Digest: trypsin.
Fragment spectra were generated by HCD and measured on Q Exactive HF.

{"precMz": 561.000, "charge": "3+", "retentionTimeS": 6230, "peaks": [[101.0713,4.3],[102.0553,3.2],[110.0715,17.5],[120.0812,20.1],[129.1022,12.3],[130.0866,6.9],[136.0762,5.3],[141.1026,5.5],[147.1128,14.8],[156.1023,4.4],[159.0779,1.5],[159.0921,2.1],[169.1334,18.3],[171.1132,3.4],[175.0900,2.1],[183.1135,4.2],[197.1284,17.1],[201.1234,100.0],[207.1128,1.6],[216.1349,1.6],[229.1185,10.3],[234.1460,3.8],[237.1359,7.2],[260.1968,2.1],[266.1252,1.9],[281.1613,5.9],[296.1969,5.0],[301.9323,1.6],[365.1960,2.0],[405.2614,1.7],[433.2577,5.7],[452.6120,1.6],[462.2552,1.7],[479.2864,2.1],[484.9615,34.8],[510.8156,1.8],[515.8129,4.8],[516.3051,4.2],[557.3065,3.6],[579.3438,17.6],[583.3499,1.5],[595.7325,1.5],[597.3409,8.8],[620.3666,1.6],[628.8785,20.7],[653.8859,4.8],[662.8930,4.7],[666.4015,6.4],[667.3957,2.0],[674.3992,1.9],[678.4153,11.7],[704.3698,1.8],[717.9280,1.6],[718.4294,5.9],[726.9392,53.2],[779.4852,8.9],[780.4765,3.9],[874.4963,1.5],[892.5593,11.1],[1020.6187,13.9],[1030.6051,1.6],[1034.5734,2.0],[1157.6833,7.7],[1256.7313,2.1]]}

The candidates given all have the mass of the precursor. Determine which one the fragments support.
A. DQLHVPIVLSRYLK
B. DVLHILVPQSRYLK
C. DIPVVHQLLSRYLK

Best fit: C
Ion types: b and y; matched: 4 for A, 3 for B and 14 for C.

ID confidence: 99%
Labelled peaks: 147.1128 y1; 260.1968 y2; 666.4015 y5; 779.4852 y6; 892.5593 y7; 1020.6187 y8; 510.8156 y8++; 1157.6833 y9; 579.3438 y9++; 1256.7313 y10; 628.8785 y10++; 678.4153 y11++; 452.6120 y11+++; 726.9392 y12++; 484.9615 y12+++; 229.1185 b2; 129.1022 y1-H2O; 130.0866 y1-NH3; 620.3666 y10-NH3++; 717.9280 y12-H2O++; 718.4294 y12-NH3++; 201.1234 a2; 169.1334 int(PV-CO); 197.1284 int(PV); 237.1359 int(VH); 266.1252 int(HQ); 296.1969 int(PVV); 365.1960 int(VHQ); 433.2577 int(RYL); 674.3992 int(PVVHQL); 101.0713 imm. Q; 110.0715 imm. H; 136.0762 imm. Y